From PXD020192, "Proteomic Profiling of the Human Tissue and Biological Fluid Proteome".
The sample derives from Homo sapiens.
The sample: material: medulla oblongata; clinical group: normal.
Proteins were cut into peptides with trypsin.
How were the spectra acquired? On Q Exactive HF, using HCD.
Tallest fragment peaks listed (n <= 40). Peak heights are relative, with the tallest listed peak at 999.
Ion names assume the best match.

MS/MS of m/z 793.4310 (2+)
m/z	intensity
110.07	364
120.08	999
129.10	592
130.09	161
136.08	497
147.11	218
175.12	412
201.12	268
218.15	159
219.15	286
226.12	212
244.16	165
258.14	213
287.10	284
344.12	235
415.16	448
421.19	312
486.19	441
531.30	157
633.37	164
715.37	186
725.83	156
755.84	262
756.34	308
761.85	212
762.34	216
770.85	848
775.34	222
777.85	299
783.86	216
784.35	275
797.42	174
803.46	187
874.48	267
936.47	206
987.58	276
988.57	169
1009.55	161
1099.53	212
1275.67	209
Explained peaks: {"y1-H2O": 129.10, "y1-NH3": 130.09, "y1": 147.11, "y2-NH3": 258.14, "b2": 287.10, "b3": 344.12, "b4": 415.16, "b5": 486.19, "y6": 633.37, "y8": 803.46, "b10-NH3": 936.47, "y10": 987.58}
Likeliest peptide: [+57.0215]-NDGAAILAAVSSIAQK
Probability correct: 75%
Neutral mass: 1584.847 Da